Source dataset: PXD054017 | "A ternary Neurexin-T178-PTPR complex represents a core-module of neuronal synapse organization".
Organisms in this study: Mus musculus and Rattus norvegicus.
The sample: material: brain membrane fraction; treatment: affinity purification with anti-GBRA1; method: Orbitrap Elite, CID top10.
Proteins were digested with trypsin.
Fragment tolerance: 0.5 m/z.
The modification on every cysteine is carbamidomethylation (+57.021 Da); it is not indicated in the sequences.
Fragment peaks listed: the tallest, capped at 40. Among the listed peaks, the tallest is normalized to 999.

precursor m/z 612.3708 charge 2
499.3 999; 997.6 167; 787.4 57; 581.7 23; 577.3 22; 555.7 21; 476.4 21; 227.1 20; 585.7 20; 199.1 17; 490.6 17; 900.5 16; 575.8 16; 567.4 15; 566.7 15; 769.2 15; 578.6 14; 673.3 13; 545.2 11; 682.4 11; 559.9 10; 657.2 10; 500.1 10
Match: ILPLNNLLAS[+27.9949]K - 80%
Fragment annotation:
499.3 999 y(9)^2; 997.6 167 y(9); 787.4 57 y(7); 581.7 23 ?; 577.3 22 ?; 555.7 21 y(10)^2; 476.4 21 ?; 227.1 20 b(2); 585.7 20 ?; 199.1 17 ?; 490.6 17 ?; 900.5 16 ?; 575.8 16 ?; 567.4 15 ?; 566.7 15 ?; 769.2 15 ?; 578.6 14 ?; 673.3 13 ?; 545.2 11 ?; 682.4 11 ?; 559.9 10 ?; 657.2 10 ?; 500.1 10 ?